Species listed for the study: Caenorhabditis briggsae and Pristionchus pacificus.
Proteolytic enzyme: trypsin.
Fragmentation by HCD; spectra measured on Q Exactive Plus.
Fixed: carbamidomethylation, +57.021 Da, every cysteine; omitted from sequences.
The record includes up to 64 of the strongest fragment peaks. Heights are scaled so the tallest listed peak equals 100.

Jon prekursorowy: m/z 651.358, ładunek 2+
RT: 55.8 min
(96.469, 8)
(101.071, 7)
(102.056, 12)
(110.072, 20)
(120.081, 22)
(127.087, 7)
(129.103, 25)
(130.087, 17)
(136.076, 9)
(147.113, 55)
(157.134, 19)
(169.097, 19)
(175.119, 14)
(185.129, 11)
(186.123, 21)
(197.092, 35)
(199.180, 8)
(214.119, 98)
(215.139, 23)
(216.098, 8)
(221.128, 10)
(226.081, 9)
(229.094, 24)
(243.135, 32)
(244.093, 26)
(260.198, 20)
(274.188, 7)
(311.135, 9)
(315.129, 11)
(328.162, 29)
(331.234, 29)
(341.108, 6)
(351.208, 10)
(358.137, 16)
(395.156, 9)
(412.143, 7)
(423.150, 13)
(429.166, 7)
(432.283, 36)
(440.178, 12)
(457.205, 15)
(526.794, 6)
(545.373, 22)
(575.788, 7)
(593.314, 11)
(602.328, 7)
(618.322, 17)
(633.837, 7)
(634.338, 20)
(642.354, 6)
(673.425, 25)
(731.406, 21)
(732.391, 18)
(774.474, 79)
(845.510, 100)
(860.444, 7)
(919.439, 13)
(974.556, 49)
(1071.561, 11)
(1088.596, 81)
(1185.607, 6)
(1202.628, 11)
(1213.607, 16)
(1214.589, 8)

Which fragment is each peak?
147.113  y1 +K
260.198  y2 +L
331.234  y3 +A
432.283  y4 +T
673.425  y6 +QL
774.474  y7 +T
845.510  y8 +A
974.556  y9 +E
1088.596  y10 +N
1202.628  y11 +N
214.119  b2 +VN
328.162  b3 +N
457.205  b4 +E
129.103  y1-18
130.087  y1-17
1071.561  y10-17
1185.607  y11-17
593.314  y11-17^2+
197.092  b2-17
311.135  b3-17
440.178  b4-17
186.123  a2
642.354  prec-18^2+
157.134  int AL-28
185.129  int AL
215.139  int LT
216.098  int NE-28
226.081  int NE-18
229.094  int NN
244.093  int NE
315.129  int NEA
358.137  int NNE
101.071  Imm-Q
102.056  Imm-E

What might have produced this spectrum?
1) VNNEATQLTALK	0.99